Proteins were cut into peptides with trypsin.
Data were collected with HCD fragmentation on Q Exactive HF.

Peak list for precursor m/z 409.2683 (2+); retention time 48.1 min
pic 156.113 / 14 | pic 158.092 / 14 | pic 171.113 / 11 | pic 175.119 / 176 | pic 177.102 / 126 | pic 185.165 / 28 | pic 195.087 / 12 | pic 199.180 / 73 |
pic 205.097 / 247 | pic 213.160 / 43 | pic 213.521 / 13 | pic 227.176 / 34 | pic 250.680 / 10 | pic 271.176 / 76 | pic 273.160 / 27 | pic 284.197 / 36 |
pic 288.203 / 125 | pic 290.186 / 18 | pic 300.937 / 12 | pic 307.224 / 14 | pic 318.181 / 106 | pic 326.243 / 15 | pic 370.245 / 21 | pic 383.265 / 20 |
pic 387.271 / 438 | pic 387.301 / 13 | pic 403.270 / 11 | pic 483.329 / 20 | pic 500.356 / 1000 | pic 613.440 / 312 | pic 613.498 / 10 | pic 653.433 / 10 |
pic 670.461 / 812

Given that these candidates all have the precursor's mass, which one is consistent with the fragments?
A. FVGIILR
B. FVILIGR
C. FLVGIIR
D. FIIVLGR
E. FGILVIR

FGILVIR, candidate E.

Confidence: very high
Matched peaks: 158.092 is y1-NH3, 171.113 is GI internal, 175.119 is y1, 177.102 is a2, 185.165 is LV-CO internal, 199.180 is IL-CO internal, 205.097 is b2, 213.160 is LV internal, 227.176 is IL internal, 250.680 is y4(2+), 271.176 is y2-NH3, 284.197 is GIL internal, 288.203 is y2, 290.186 is a3, 307.224 is y5(2+), 318.181 is b3, 326.243 is ILV internal, 370.245 is y3-NH3, 383.265 is GILV internal, 387.271 is y3, 483.329 is y4-NH3, 500.356 is y4, 613.440 is y5, 653.433 is y6-NH3, 670.461 is y6